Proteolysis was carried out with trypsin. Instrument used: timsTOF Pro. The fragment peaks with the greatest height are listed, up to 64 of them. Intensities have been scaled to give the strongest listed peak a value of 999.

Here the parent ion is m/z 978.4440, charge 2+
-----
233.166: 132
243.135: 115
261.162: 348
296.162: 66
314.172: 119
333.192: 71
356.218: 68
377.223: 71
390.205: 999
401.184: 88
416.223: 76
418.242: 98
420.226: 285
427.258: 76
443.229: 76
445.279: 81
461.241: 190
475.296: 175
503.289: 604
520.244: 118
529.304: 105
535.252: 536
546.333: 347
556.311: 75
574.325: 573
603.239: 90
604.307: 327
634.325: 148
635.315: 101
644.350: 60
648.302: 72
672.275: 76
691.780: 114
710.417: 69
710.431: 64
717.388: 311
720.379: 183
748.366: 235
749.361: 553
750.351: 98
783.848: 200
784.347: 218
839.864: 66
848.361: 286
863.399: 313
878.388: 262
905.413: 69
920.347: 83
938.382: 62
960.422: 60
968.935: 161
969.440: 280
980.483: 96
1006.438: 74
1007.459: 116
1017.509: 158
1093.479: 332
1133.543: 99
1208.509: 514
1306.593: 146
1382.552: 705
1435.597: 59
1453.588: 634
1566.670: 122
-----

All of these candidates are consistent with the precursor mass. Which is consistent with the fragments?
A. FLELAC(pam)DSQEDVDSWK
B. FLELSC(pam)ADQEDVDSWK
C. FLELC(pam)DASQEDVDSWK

Answer: A
How many b and y ions match? 21 for A, 14 for B and 16 for C.

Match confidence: 99%
Peak assignments: 390.205 [b3], 1382.552 [y11], 1453.588 [y12], 503.289 [b4], 574.325 [b5], 749.361 [y6], 535.252 [y4], 1208.509 [y10], 261.162 [b2], 546.333 [a5], 1093.479 [y9], 863.399 [b7], 848.361 [y14(2+)], 420.226 [y3], 969.440 [precursor-H2O(2+)], 878.388 [y7], 748.366 [b6], 784.347 [y13(2+)+i], 783.848 [y13(2+)], 720.379 [a6], 475.296 [a4], 634.325 [y5], 233.166 [a2], 1566.670 [y13], 314.172 [internal ELA], 243.135 [internal LE], 691.780 [y11(2+)], 427.258 [internal LELA], 556.311 [b5-H2O], 1006.438 [y8], 333.192 [y2], 356.218 [internal LEL], 296.162 [internal ELA-H2O], 839.864 [y14-NH3(2+)], 1435.597 [y12-H2O]
Another precursor seems to contribute: FSGLDQC(pam)DGGWLADGSVR (2+, m/z 977.44): 418.242 [y4], 520.244 [b5], 604.307 [y6], 648.302 [b6], 717.388 [y7], 1017.509 [y10], 1306.593 [y12]